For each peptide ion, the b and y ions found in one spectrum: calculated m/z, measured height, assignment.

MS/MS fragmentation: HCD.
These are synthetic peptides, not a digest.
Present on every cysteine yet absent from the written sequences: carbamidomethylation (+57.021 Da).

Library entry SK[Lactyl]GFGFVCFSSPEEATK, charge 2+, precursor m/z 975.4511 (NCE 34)
mz:147.113 ab:9 = y1
mz:248.160 ab:12 = y2
mz:288.155 ab:54 = b2
mz:319.198 ab:21 = y3
mz:345.177 ab:87 = b3
mz:448.240 ab:23 = y4
mz:492.245 ab:5 = b4
mz:549.267 ab:4 = b5
mz:577.283 ab:5 = y5
mz:674.336 ab:100 = y6
mz:696.335 ab:5 = b6
mz:761.368 ab:39 = y7
mz:795.404 ab:2 = b7
mz:848.400 ab:39 = y8
mz:995.468 ab:31 = y9
mz:1276.567 ab:1 = b11
mz:1458.657 ab:11 = y13
mz:1662.747 ab:5 = y15
mz:1702.742 ab:2 = b15

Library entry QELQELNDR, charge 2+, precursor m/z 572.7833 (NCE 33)
mz:175.119 ab:77 = y1
mz:258.108 ab:8 = b2
mz:259.140 ab:3 = y4++
mz:290.146 ab:10 = y2
mz:371.193 ab:11 = b3
mz:404.189 ab:34 = y3
mz:517.273 ab:57 = y4
mz:628.294 ab:14 = b5
mz:646.315 ab:97 = y5
mz:774.374 ab:100 = y6
mz:887.458 ab:38 = y7

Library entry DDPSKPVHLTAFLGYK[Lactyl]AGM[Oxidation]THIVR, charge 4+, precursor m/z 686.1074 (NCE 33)
mz:175.119 ab:36 = y1
mz:231.061 ab:22 = b2
mz:262.669 ab:7 = y4++
mz:274.187 ab:28 = y2
mz:277.150 ab:2 = y7+++
mz:313.193 ab:22 = y5++
mz:328.114 ab:5 = b3
mz:364.189 ab:7 = b10+++
mz:386.710 ab:4 = y6++
mz:387.271 ab:23 = y3
mz:415.146 ab:5 = b4
mz:415.221 ab:14 = y7++
mz:438.714 ab:61 = b8++
mz:450.740 ab:22 = y8++
mz:478.590 ab:4 = y12+++
mz:495.256 ab:14 = b9++
mz:524.330 ab:28 = y4
mz:543.241 ab:3 = b5
mz:545.780 ab:21 = b10++
mz:550.798 ab:34 = y9++
mz:551.292 ab:16 = y14+++
mz:581.299 ab:34 = b11++
mz:625.378 ab:31 = y5
mz:632.329 ab:15 = y10++
mz:654.833 ab:16 = b12++
mz:660.840 ab:57 = y11++
mz:711.375 ab:12 = b13++
mz:717.382 ab:29 = y12++
mz:733.730 ab:8 = y19+++
mz:739.362 ab:14 = b7
mz:739.886 ab:18 = b14++
mz:772.413 ab:12 = y6
mz:776.428 ab:2 = y20+++
mz:790.916 ab:18 = y13++
mz:805.439 ab:4 = y21+++
mz:821.417 ab:12 = b15++
mz:826.435 ab:15 = y14++
mz:829.435 ab:75 = y7
mz:837.790 ab:6 = y22+++
mz:876.421 ab:25 = b8
mz:876.959 ab:17 = y15++
mz:900.472 ab:100 = y8
mz:933.501 ab:8 = y16++
mz:989.505 ab:5 = b9
mz:1100.091 ab:3 = y19++
mz:1100.588 ab:40 = y9
mz:1161.590 ab:4 = b11
mz:1263.651 ab:9 = y10
mz:1308.658 ab:6 = b12
mz:1320.673 ab:35 = y11
mz:1433.757 ab:4 = y12
mz:1478.764 ab:5 = b14
mz:1641.827 ab:4 = b15

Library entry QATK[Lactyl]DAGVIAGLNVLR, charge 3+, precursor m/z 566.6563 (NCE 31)
mz:175.119 ab:18 = y1
mz:200.103 ab:2 = b2
mz:251.161 ab:1 = y4++
mz:288.203 ab:7 = y2
mz:301.151 ab:2 = b3
mz:307.703 ab:3 = y5++
mz:308.650 ab:1 = b5++
mz:336.214 ab:1 = y6++
mz:344.169 ab:4 = b6++
mz:371.732 ab:3 = y7++
mz:372.680 ab:10 = b7++
mz:387.271 ab:7 = y3
mz:422.214 ab:4 = b8++
mz:428.274 ab:3 = y8++
mz:477.808 ab:1 = y9++
mz:478.756 ab:3 = b9++
mz:501.267 ab:2 = b4
mz:501.314 ab:27 = y4
mz:514.275 ab:2 = b10++
mz:542.785 ab:2 = b11++
mz:614.398 ab:14 = y5
mz:616.294 ab:8 = b5
mz:656.349 ab:1 = b13++
mz:671.420 ab:100 = y6
mz:687.331 ab:3 = b6
mz:705.883 ab:1 = b14++
mz:742.457 ab:88 = y7
mz:744.352 ab:30 = b7
mz:843.421 ab:38 = b8
mz:855.541 ab:29 = y8
mz:954.609 ab:1 = y9
mz:956.505 ab:2 = b9
mz:1011.631 ab:1 = y10
mz:1027.542 ab:1 = b10
mz:1082.668 ab:1 = y11
mz:1084.563 ab:1 = b11

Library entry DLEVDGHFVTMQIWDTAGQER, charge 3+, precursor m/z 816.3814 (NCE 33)
mz:175.119 ab:100 = y1
mz:229.118 ab:21 = b2
mz:304.162 ab:14 = y2
mz:489.242 ab:29 = y4
mz:661.326 ab:42 = y6
mz:718.335 ab:17 = y12++
mz:776.353 ab:40 = y7
mz:841.404 ab:12 = y14++
mz:893.909 ab:24 = b15++
mz:909.933 ab:24 = y15++
mz:938.444 ab:50 = y16++
mz:962.433 ab:76 = y8
mz:979.951 ab:74 = b17++
mz:995.957 ab:18 = y17++
mz:1012.473 ab:19 = b9
mz:1075.517 ab:33 = y9
mz:1203.575 ab:21 = y10

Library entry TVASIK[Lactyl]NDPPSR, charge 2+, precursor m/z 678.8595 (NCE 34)
mz:175.119 ab:6 = y1
mz:201.123 ab:25 = b2
mz:262.151 ab:1 = y2
mz:272.160 ab:6 = b3
mz:359.204 ab:3 = y3
mz:443.225 ab:3 = y7++
mz:456.257 ab:100 = y4
mz:472.277 ab:2 = b5
mz:499.761 ab:1 = b9++
mz:499.767 ab:1 = y8++
mz:543.283 ab:1 = y9++
mz:571.283 ab:3 = y5
mz:685.326 ab:11 = y6
mz:885.442 ab:22 = y7
mz:998.515 ab:7 = b9
mz:998.527 ab:7 = y8
mz:1085.559 ab:14 = y9
mz:1156.596 ab:24 = y10

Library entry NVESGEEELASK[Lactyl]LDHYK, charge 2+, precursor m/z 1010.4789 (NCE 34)
mz:147.113 ab:15 = y1
mz:214.119 ab:100 = b2
mz:310.176 ab:24 = y2
mz:343.161 ab:41 = b3
mz:447.235 ab:46 = y3
mz:562.262 ab:27 = y4
mz:616.257 ab:6 = b6
mz:675.346 ab:35 = y5
mz:702.854 ab:7 = y11++
mz:745.300 ab:6 = b7
mz:839.402 ab:7 = y14++
mz:874.342 ab:9 = b8
mz:875.462 ab:18 = y6
mz:962.494 ab:59 = y7
mz:1033.531 ab:76 = y8
mz:1146.615 ab:48 = y9
mz:1275.658 ab:25 = y10
mz:1404.701 ab:26 = y11
mz:1533.743 ab:8 = y12
mz:1590.765 ab:31 = y13
mz:1677.797 ab:29 = y14
mz:1806.839 ab:12 = y15

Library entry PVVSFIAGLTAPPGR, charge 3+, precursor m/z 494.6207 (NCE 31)
mz:165.100 ab:2 = y3++
mz:175.119 ab:10 = y1
mz:197.128 ab:39 = b2
mz:213.627 ab:16 = y4++
mz:232.140 ab:2 = y2
mz:249.145 ab:2 = y5++
mz:296.197 ab:11 = b3
mz:329.193 ab:17 = y3
mz:383.229 ab:6 = b4
mz:426.246 ab:100 = y4
mz:497.283 ab:38 = y5
mz:530.297 ab:21 = b5
mz:598.331 ab:48 = y6
mz:643.381 ab:11 = b6
mz:711.415 ab:3 = y7
mz:714.419 ab:5 = b7
mz:768.436 ab:7 = y8
mz:771.440 ab:14 = b8
mz:985.572 ab:1 = b10

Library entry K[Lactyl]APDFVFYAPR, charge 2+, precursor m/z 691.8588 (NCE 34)
mz:175.119 ab:6 = y1
mz:272.160 ab:12 = b2
mz:272.172 ab:4 = y2
mz:343.209 ab:7 = y3
mz:369.213 ab:1 = b3
mz:506.272 ab:11 = y4
mz:556.277 ab:5 = b9++
mz:556.282 ab:5 = y9++
mz:631.309 ab:1 = b5
mz:653.341 ab:32 = y5
mz:730.377 ab:1 = b6
mz:752.409 ab:15 = y6
mz:899.477 ab:33 = y7
mz:1014.504 ab:17 = y8
mz:1111.546 ab:100 = b9
mz:1111.557 ab:100 = y9
mz:1182.594 ab:7 = y10

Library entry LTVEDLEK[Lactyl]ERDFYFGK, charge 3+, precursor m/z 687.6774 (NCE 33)
mz:147.113 ab:53 = y1
mz:204.134 ab:96 = y2
mz:215.139 ab:75 = b2
mz:314.207 ab:6 = b3
mz:351.203 ab:88 = y3
mz:443.250 ab:4 = b4
mz:514.266 ab:22 = y4
mz:558.277 ab:7 = b5
mz:631.314 ab:19 = y9++
mz:661.334 ab:30 = y5
mz:695.836 ab:24 = y10++
mz:752.378 ab:63 = y11++
mz:776.361 ab:8 = y6
mz:809.891 ab:74 = y12++
mz:874.412 ab:98 = y13++
mz:923.947 ab:100 = y14++
mz:932.462 ab:15 = y7
mz:974.470 ab:47 = y15++
mz:1061.505 ab:20 = y8
mz:1261.621 ab:30 = y9
mz:1390.664 ab:19 = y10
mz:1503.748 ab:6 = y11
mz:1618.775 ab:10 = y12

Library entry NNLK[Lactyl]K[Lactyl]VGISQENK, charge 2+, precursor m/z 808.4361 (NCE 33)
mz:147.113 ab:8 = y1
mz:229.093 ab:89 = b2
mz:261.156 ab:24 = y2
mz:342.177 ab:65 = b3
mz:390.198 ab:11 = y3
mz:518.257 ab:9 = y4
mz:542.293 ab:24 = b4
mz:605.289 ab:53 = y5
mz:637.851 ab:4 = y10++
mz:718.373 ab:13 = y6
mz:742.409 ab:10 = b5
mz:775.394 ab:100 = y7
mz:841.478 ab:3 = b6
mz:874.463 ab:76 = y8
mz:1074.579 ab:67 = y9
mz:1274.695 ab:41 = y10
mz:1387.779 ab:10 = y11